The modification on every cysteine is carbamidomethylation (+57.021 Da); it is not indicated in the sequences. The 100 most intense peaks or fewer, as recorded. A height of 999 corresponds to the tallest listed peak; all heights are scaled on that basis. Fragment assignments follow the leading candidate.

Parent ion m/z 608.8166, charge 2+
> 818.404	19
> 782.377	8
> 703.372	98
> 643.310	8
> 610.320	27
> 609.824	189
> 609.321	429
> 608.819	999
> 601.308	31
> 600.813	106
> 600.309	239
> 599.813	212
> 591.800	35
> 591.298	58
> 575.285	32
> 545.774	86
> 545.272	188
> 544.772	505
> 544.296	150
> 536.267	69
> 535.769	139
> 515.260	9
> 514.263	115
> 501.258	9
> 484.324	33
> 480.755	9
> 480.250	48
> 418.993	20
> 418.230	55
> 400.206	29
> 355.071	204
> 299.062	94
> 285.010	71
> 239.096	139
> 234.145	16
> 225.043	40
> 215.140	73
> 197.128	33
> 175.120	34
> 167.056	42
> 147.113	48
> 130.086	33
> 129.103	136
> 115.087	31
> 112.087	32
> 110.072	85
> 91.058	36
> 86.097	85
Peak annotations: {"147.113": "y1 +K", "234.145": "y2 +S", "418.230": "y4 +PS", "703.372": "y6 +ER", "818.404": "y7 +D", "544.296": "y9++ +LR", "514.263": "b4", "643.310": "b5 +E", "400.206": "b6++ +R", "535.769": "b9++ +PSS", "129.103": "y1-H2O", "130.086": "y1-NH3", "782.377": "b6-NH3", "215.140": "a2", "599.813": "precursor-H2O++", "600.309": "precursor-NH3++", "608.819": "precursor++", "86.097": "immonium L/I", "112.087": "immonium R-NH3", "536.267": "b9++ M+1", "600.813": "precursor-NH3++ M+1", "609.321": "precursor++ M+1", "609.824": "precursor++ M+2", "610.320": "precursor++ M+3"}
Peptide call: ELRDERPSSK
Certainty: 0.99
Molecular formula: C49H85N17O19 | Calculated mass: 1215.6208 Da | Mass error: -1.7 ppm | Intensity explained: 64% | Cleavages seen: 7 of 9 | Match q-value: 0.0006 | Measured neutral mass: 1215.619 Da | Order taken from the database: L2-R3, P7-S8

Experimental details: Species sampled: Arabidopsis thaliana. Experimental condition: strain: Col-0; material: roots; treatment: naphthyl acetic acid; dose: 5 µM; time: 3 days after treatment (17 days growth); medium: 0.3x Murashige and Skoog, 1% sucrose, liquid; extract: anti-GFP co-immunoprecipitation of crosslinked microsomes. The protease used was trypsin. Mass spectrometer used: Q Exactive.